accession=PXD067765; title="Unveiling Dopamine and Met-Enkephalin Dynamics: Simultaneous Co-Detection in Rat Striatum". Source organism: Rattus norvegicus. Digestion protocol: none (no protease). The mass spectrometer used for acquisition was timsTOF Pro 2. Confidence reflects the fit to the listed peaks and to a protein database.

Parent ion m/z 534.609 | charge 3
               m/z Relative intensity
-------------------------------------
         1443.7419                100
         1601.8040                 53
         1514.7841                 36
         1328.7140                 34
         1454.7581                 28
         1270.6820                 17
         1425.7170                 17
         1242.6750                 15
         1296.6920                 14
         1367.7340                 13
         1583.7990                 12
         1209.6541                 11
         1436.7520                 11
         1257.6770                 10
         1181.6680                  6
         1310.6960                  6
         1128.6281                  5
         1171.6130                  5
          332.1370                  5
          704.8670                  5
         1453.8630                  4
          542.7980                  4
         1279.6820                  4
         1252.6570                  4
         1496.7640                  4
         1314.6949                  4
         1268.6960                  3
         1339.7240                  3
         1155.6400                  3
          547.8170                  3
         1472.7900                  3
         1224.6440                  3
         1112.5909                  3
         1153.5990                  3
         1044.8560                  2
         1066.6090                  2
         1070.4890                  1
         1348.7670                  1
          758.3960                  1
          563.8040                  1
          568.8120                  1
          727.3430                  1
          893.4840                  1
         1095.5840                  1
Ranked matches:
1. SADAEVARRKSVPSE: 0.99
Modified residues: none
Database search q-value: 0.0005
Organism: Rattus norvegicus
Precursor neutral mass: 1600.805 Da
Explained peaks: {"332.1370": "y3", "542.7980": "b10 2+", "1128.6281": "y10", "1153.5990": "b11-H2O", "1171.6130": "b11", "1242.6750": "a12", "1252.6570": "b12-H2O", "1257.6770": "y11", "1270.6820": "b12", "1310.6960": "y12-H2O", "1328.7140": "y12", "1339.7240": "a13", "1367.7340": "b13", "1425.7170": "y13-H2O", "1436.7520": "b14-H2O", "1443.7419": "y13", "1454.7581": "b14", "1496.7640": "y14-H2O", "1514.7841": "y14", "1601.8040": "parent"}